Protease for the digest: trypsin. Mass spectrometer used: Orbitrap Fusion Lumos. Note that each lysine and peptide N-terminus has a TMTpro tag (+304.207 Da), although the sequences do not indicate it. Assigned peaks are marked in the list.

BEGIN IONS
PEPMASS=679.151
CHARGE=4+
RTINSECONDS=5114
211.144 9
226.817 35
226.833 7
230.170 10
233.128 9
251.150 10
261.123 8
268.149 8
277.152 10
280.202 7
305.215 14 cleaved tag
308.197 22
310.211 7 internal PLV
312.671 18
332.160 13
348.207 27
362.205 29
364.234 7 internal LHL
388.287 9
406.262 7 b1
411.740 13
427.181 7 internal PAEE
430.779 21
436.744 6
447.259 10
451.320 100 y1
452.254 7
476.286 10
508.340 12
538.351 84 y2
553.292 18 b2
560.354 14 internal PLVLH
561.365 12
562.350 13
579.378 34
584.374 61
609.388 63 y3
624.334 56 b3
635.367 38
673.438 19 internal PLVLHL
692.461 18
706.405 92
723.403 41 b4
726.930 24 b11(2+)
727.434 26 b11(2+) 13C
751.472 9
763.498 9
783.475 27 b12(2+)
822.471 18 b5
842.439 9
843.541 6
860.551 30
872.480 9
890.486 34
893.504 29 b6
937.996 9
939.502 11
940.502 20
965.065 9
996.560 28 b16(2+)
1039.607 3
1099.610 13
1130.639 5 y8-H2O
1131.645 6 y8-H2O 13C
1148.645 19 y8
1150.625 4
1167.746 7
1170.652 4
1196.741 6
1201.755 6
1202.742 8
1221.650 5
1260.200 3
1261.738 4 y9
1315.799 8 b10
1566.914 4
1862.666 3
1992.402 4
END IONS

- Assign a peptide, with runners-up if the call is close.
  TM(+15.99)AVVAPLVLHLPAEEIASK - confident

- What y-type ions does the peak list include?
  y1, y2, y3, y8 and y9.

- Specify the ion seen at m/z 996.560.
  The ion b16(2+) accounts for m/z 996.560: the first 16 residues (TMAVVAPLVLHLPAEE), charge 2+.

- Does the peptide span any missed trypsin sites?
  No missed cleavages.

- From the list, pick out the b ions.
  b1, b2, b3, b4, b5, b6, b10, b11, b12 and b16.